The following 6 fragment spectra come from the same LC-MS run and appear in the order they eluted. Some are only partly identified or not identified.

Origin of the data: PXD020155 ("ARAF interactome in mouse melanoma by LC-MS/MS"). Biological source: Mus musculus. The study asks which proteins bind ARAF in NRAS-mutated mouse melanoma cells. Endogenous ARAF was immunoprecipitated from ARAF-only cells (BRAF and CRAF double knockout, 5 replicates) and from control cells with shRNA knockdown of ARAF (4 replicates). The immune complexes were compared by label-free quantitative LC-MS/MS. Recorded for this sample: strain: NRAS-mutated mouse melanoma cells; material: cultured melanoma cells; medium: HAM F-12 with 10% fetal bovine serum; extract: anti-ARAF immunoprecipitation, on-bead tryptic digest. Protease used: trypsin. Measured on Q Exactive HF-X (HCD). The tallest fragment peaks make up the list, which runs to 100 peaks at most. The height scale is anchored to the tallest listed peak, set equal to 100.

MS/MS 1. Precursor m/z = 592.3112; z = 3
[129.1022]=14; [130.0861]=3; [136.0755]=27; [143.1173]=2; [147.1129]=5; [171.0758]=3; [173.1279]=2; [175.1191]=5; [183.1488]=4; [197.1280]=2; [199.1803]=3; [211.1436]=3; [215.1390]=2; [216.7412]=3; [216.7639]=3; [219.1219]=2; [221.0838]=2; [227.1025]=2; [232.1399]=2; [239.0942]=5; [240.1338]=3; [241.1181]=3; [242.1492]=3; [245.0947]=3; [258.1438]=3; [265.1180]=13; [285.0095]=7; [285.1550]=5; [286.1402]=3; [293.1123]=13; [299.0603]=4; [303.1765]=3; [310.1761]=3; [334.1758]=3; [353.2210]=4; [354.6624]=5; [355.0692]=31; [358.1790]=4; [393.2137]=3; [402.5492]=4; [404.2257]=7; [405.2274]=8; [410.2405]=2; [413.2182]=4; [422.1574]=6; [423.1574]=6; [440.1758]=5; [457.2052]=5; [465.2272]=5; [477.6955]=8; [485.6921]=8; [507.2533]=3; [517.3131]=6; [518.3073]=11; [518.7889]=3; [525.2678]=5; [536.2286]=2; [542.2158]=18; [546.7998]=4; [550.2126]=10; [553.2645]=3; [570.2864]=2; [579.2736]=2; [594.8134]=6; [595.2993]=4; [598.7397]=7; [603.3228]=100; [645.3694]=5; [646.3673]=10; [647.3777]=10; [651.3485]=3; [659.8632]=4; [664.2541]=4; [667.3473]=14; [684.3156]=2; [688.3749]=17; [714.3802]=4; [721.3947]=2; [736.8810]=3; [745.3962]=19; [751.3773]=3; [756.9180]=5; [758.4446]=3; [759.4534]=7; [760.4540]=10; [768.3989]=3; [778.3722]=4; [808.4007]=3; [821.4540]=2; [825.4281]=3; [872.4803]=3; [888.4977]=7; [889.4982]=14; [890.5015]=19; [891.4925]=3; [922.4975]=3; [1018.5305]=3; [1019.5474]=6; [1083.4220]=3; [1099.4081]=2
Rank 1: DGLNGLP(+15.99)GPIGP(+15.99)P(+15.99)GPRGR (confidence 35%); else DGLNGLP(+15.99)GPIGPP(+15.99)GP(+15.99)RGR (confidence 35%)
Same sequence; the site is what is uncertain.
Fragment annotation (first sequence):
* 175.1191 = y1
* 232.1399 = y2
* 258.1438 = a3
* 285.1550 = GLN internal
* 286.1402 = b3
* 413.2182 = y8(2+)
* 440.1758 = b5-NH3
* 457.2052 = b5
* 546.7998 = y11(2+)
* 553.2645 = b6-NH3
* 570.2864 = b6
* 594.8134 = y12-NH3(2+)
* 603.3228 = y12(2+)
* 651.3485 = y13-NH3(2+)
* 659.8632 = y13(2+)
* 688.3749 = y14(2+)
* 736.8810 = y15-NH3(2+)
* 745.3962 = y15(2+)
* 751.3773 = y7-NH3
* 808.4007 = y8-NH3
* 825.4281 = y8
* 1018.5305 = y10-NH3

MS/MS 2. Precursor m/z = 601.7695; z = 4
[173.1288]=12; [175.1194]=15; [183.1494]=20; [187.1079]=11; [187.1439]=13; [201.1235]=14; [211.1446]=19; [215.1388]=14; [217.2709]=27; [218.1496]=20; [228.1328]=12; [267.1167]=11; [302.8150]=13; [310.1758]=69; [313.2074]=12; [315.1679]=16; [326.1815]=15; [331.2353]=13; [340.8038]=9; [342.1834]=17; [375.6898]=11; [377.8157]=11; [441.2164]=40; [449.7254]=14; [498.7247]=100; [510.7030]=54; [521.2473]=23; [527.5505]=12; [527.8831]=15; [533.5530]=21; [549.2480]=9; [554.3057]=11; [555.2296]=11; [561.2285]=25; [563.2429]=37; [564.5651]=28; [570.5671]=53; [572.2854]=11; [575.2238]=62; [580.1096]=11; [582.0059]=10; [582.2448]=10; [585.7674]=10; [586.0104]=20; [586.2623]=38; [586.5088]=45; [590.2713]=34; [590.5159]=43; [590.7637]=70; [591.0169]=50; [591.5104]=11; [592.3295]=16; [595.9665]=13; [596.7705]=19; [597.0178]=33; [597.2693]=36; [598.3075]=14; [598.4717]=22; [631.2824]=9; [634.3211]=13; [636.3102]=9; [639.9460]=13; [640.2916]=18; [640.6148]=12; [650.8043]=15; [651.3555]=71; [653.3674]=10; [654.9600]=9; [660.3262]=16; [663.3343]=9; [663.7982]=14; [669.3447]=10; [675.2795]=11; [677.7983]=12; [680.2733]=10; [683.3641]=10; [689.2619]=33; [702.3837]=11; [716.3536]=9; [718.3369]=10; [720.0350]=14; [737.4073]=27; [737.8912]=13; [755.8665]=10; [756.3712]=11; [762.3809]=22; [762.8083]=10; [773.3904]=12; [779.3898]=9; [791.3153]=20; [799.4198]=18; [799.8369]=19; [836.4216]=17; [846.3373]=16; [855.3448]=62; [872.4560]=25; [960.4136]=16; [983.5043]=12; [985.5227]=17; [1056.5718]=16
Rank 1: RRGHNEMDEPMFTQPLMYK plus an aluminium ion in place of three protons (+23.958 Da), site not determined (confidence 90%)
Protein: 2-oxoglutarate dehydrogenase-like, mitochondrial (Ogdhl, E9Q7L0)
Fragment annotation:
* 310.1758 = y2
* 313.2074 = b2
* 326.1815 = y5(2+)
* 342.1834 = PLM internal
* 375.6898 = b6(2+)
* 441.2164 = y3
* 498.7247 = b8(2+)
* 554.3057 = y4
* 575.2238 = b9(2+)
* 597.2693 = parent-H2O(4+)
* 634.3211 = y5-NH3
* 651.3555 = y5
* 680.2733 = b11-H2O(2+)
* 689.2619 = b11(2+)
* 762.3809 = y6-NH3
* 762.8083 = b12(2+)

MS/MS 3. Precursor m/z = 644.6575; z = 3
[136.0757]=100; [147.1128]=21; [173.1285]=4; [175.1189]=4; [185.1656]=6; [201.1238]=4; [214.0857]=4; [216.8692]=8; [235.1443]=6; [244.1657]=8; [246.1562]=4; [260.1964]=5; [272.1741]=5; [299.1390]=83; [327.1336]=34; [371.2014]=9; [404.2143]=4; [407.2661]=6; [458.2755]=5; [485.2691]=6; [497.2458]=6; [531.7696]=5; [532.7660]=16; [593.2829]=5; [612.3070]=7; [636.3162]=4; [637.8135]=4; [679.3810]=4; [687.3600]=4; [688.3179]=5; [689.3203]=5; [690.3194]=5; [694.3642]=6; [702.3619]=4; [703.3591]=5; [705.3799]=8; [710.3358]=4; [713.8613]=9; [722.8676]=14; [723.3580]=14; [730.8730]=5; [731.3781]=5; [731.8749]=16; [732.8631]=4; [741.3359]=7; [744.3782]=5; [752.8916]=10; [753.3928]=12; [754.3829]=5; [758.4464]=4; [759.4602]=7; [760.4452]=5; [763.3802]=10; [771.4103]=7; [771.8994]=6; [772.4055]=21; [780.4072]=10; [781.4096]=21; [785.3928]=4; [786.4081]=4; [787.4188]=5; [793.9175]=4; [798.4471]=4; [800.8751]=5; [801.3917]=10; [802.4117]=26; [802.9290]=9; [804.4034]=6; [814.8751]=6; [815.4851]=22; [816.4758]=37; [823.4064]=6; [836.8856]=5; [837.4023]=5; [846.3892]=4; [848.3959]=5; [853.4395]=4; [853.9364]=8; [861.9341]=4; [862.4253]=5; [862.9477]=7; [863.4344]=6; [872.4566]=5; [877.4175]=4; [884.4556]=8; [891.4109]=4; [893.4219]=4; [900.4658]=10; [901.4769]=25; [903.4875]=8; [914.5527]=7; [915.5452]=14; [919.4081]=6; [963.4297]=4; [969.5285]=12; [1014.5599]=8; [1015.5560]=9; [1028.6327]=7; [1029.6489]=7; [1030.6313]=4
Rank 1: YYVTIIDAPGHRDFIK with an aluminium ion in place of three protons (+23.958 Da) (unlocalised) (confidence 35%)
Fragment annotation:
* 136.0757 = Y immonium
* 147.1128 = y1
* 260.1964 = y2
* 299.1390 = a2
* 327.1336 = b2
* 407.2661 = y3
* 485.2691 = y8(2+)
* 637.8135 = y11-H2O(2+)
* 694.3642 = y12-H2O(2+)
* 703.3591 = y12(2+)
* 710.3358 = PGHRDF internal
* 836.8856 = b14(2+)
* 872.4566 = y7
* 893.4219 = b15(2+)
* 963.4297 = b8
* 969.5285 = y8

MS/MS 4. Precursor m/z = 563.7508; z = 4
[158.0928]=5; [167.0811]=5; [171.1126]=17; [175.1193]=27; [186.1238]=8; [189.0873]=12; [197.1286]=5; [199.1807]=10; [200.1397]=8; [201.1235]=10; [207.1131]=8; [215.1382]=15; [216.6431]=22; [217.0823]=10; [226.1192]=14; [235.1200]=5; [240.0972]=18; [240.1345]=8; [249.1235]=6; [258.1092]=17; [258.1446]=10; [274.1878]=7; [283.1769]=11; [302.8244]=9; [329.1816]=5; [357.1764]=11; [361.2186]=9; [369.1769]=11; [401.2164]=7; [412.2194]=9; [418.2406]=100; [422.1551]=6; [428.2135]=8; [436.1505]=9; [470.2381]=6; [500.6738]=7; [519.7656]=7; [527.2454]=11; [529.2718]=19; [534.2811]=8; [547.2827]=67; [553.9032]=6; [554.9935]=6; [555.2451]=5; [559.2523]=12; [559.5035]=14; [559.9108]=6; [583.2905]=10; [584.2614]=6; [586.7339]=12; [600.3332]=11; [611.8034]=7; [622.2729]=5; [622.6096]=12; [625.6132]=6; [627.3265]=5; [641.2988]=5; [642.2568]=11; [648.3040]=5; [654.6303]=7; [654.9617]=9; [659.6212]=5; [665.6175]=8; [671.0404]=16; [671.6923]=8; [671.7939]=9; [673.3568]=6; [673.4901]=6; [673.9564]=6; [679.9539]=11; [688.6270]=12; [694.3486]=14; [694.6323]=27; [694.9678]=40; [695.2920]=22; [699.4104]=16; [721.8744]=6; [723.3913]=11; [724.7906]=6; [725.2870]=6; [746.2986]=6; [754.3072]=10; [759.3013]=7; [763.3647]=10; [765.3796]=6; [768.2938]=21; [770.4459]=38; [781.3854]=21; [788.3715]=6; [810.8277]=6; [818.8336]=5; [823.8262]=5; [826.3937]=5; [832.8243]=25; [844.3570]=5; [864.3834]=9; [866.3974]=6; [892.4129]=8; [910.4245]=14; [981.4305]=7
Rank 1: unknown

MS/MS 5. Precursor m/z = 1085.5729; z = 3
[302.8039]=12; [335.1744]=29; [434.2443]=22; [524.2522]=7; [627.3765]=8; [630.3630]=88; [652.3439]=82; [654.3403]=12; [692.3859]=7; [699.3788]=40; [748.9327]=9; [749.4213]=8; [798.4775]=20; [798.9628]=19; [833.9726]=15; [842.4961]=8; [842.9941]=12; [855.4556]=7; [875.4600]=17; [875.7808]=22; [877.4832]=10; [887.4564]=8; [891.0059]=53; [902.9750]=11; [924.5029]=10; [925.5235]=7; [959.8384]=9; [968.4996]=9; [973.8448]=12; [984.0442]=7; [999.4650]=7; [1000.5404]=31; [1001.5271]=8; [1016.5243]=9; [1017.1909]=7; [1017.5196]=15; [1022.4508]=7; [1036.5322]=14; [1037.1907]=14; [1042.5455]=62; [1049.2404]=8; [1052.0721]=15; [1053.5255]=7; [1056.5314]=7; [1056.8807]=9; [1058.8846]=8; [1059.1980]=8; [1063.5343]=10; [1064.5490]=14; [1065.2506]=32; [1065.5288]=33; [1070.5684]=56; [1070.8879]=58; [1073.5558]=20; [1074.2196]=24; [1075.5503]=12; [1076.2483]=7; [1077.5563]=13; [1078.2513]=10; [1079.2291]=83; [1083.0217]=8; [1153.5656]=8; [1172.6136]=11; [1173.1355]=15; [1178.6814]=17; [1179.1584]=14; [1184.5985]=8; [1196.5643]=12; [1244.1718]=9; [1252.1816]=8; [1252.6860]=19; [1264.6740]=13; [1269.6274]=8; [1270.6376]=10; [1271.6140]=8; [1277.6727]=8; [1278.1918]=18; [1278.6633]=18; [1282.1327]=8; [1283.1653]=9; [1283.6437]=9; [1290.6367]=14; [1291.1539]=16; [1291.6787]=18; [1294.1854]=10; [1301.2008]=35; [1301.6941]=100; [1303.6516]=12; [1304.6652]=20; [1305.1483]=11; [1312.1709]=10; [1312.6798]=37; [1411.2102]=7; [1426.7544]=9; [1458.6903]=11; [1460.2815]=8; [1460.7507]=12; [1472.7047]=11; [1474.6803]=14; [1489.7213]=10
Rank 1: INRVTDRNITLSLVANPSHLEAADPVVMGK and an aluminium ion in place of three protons (+23.958 Da), position not fixed by the fragments (confidence 40%)
Fragment annotation:
* 335.1744 = y3
* 434.2443 = y4
* 630.3630 = y6
* 692.3859 = b12(2+)
* 699.3788 = b6
* 748.9327 = b13(2+)
* 798.4775 = b14(2+)
* 833.9726 = b15(2+)
* 887.4564 = y9
* 891.0059 = b16(2+)
* 1022.4508 = y10-H2O
* 1036.5322 = y20(2+)
* 1153.5656 = y11
* 1184.5985 = b21(2+)
* 1278.6633 = y24(2+)
* 1304.6652 = b24-NH3(2+)
* 1411.2102 = b26(2+)
* 1460.7507 = b27(2+)
* 1474.6803 = y14

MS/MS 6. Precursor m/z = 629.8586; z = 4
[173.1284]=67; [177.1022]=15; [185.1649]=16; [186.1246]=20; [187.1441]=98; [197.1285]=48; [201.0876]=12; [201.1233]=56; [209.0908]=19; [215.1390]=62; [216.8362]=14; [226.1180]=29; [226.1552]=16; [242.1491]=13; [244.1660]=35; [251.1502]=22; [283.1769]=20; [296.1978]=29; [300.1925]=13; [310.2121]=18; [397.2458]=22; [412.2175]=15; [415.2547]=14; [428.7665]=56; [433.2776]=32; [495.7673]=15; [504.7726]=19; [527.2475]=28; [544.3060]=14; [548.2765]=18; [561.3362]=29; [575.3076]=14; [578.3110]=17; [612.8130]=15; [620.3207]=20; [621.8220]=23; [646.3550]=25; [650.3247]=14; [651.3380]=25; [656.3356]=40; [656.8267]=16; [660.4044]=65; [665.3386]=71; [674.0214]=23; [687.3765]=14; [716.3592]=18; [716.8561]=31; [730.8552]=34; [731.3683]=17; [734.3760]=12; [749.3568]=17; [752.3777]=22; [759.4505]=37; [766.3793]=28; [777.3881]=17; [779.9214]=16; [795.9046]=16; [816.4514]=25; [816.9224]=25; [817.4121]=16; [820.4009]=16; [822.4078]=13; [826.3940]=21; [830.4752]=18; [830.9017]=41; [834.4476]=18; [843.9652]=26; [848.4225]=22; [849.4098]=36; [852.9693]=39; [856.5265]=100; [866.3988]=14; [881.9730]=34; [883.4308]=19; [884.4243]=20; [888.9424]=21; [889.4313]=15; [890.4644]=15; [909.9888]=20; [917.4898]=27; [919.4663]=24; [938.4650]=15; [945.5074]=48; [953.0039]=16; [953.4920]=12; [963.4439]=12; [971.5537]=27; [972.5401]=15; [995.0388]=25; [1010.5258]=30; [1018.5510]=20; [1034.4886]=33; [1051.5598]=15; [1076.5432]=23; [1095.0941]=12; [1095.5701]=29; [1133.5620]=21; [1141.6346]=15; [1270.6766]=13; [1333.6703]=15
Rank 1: ITLSLVANPSHLEAVDPVVQGKTK (confidence 99%)
Formula: C112H190N30O35
Precursor error: +1.7 ppm
Intensity explained: 31%
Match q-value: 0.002
Protein: 2-oxoglutarate dehydrogenase-like, mitochondrial (Ogdhl, E9Q7L0)
Fragment annotation:
* 187.1441 = a2
* 197.1285 = b2-H2O
* 215.1390 = b2
* 296.1978 = PVV internal
* 300.1925 = SLV internal
* 310.2121 = b3-H2O
* 397.2458 = b4-H2O
* 415.2547 = b4
* 428.7665 = y8(2+)
* 433.2776 = y4
* 544.3060 = y5-NH3
* 561.3362 = y5
* 660.4044 = y6
* 843.9652 = y16-H2O(2+)
* 852.9693 = y16(2+)
* 856.5265 = y8
* 909.9888 = y17(2+)
* 945.5074 = y18(2+)
* 971.5537 = y9
* 995.0388 = y19(2+)
* 1095.0941 = y21(2+)